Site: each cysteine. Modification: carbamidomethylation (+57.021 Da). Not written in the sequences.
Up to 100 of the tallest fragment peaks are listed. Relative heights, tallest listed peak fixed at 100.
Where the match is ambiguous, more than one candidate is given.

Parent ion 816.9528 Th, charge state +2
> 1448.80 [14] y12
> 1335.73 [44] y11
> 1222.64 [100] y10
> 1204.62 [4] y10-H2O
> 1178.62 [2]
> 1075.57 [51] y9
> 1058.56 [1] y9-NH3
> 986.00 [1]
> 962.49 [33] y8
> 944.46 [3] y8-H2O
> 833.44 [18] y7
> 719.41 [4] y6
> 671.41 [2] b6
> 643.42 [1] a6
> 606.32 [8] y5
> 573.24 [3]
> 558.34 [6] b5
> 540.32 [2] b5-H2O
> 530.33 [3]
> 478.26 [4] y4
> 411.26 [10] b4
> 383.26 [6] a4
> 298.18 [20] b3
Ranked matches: {"SPLLFLENIQTTTR": "almost certain"}
Precursor mass error: +1.7 ppm
Intensity explained: 98%
Observed mass: 1631.891 Da
Residues the ladder does not order: S1-P2, T11-R14

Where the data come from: Organism: Arabidopsis thaliana. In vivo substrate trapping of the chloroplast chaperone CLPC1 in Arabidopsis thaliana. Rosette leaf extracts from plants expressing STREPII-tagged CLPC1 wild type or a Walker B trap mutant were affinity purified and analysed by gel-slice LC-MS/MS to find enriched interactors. Experimental condition: material: rosette leaf, StrepTactin affinity eluate. Protein cleavage by trypsin. Data were collected on Q Exactive.